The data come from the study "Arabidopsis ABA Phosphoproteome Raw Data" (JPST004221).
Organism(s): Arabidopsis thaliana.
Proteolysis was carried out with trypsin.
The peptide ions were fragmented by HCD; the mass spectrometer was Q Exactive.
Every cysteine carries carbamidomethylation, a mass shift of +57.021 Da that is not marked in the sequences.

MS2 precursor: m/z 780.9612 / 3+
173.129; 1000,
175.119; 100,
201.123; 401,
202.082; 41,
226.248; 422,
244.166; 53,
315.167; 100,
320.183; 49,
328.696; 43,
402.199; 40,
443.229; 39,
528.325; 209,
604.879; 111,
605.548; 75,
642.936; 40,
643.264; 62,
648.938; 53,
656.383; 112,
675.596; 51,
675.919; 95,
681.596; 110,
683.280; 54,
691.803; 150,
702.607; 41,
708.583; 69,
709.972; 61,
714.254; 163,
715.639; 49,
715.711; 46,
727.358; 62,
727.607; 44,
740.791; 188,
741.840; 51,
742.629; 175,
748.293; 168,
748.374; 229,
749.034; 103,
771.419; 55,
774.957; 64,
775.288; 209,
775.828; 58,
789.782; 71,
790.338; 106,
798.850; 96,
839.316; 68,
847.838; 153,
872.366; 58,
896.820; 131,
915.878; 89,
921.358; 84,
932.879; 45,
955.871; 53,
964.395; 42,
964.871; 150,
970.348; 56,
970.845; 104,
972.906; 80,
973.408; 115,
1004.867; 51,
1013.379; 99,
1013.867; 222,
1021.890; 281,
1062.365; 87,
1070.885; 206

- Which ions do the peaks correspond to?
  - y1 +R, 175.119
- y4 +PQK, 528.325
- y5 +Q, 656.383
- y5²⁺, 328.696
- y6 +D, 771.419
- y7²⁺ +N, 443.229
- y12²⁺, 789.782
- y13²⁺ +V, 839.316
- y14²⁺ +D, 896.820
- y15²⁺ +M[Oxidation], 970.348
- y16²⁺ +S, 1013.867
- y17²⁺ +N, 1070.885
- y17³⁺, 714.254
- b2 +SL, 201.123
- b3 +N, 315.167
- b4 +S, 402.199
- y5-NH3²⁺, 320.183
- y11-H3PO4²⁺, 683.280
- y12-H3PO4²⁺, 740.791
- y13-H3PO4²⁺, 790.338
- y14-H3PO4²⁺, 847.838
- y15-H3PO4²⁺, 921.358
- y16-H3PO4²⁺, 964.871
- y16-H2O²⁺, 1004.867
- y17-H3PO4²⁺, 1021.890
- y17-NH3²⁺, 1062.365
- a2, 173.129
- precursor-H3PO4³⁺, 748.293
- precursor-H2O³⁺, 774.957
- precursor-NH3³⁺, 775.288
- internal NS, 202.082
- y15²⁺ 13C, 970.845

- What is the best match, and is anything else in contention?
  SLNSM[Oxidation]DVDS[Phospho]DS[Phospho]ENDQPQKR (confidence 99%)